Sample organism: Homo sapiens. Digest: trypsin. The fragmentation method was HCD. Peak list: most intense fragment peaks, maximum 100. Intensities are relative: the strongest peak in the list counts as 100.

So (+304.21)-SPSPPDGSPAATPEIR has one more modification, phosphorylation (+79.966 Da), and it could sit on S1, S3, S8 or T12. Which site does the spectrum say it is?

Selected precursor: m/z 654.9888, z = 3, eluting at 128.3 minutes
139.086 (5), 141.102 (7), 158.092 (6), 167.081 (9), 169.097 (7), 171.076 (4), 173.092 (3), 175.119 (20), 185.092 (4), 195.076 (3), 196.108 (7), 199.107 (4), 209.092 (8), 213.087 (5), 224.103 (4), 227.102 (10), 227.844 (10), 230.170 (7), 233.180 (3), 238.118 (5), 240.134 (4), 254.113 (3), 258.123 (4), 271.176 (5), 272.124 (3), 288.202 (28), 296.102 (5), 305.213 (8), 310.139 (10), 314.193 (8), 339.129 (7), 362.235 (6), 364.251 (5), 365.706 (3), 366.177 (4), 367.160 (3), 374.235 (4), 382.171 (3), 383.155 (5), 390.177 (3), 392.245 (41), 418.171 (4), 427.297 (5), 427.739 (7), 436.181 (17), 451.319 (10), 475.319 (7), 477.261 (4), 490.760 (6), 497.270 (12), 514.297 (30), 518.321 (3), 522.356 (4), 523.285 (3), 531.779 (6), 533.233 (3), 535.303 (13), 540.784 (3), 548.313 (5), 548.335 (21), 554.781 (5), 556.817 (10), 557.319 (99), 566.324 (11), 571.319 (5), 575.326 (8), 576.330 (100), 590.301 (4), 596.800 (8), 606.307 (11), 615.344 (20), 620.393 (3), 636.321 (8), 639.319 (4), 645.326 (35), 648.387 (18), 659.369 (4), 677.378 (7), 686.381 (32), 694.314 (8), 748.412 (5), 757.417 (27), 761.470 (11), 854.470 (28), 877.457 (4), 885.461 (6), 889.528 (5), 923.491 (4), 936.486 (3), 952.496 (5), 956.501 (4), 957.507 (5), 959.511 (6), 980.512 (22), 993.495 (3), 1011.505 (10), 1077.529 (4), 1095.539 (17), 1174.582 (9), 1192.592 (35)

Site: S8. Peptide: (+304.21)-SPSPPDGS(+79.97)PAATPEIR. On the basis of y6 at 686.381, y7 at 757.417 and y8 at 854.470, the site that fits is S8, not T12. A modification at S8 accounts for b3 at 576.330, y13^2 at 694.314 and b6 at 885.461, whereas one at S3 does not. Take b1 at 392.245, b3 at 576.330 and y13^2 at 694.314: this evidence fits S8 and not S1.

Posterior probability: 0.99
Interpreted peaks:
- y1, 175.119
- y2, 288.202
- y4, 514.297
- y5, 615.344
- y6, 686.381
- y7, 757.417
- y8, 854.470
- y8^2, 427.739
- y13^2, 694.314
- b1, 392.245
- b3, 576.330
- b6, 885.461
- y1-17, 158.092
- y2-17, 271.176
- y4-17, 497.270
- y9-98, 923.491
- y10-98, 980.512
- y10-98^2, 490.760
- y11-98, 1095.539
- y12-98, 1192.592
- y12-98^2, 596.800
- y13-98^2, 645.326
- b8-98, 1011.505
- a1, 364.251
- a3, 548.335
- int PA-28, 141.102
- int PS-18, 167.081
- int PA, 169.097
- int AT, 173.092
- int PS, 185.092
- int TP, 199.107
- int PE-18, 209.092
- int PD, 213.087
- int PE, 227.102
- int PAA, 240.134
- int PPD, 310.139
- int PPDG, 367.160
- cleaved tag, 305.213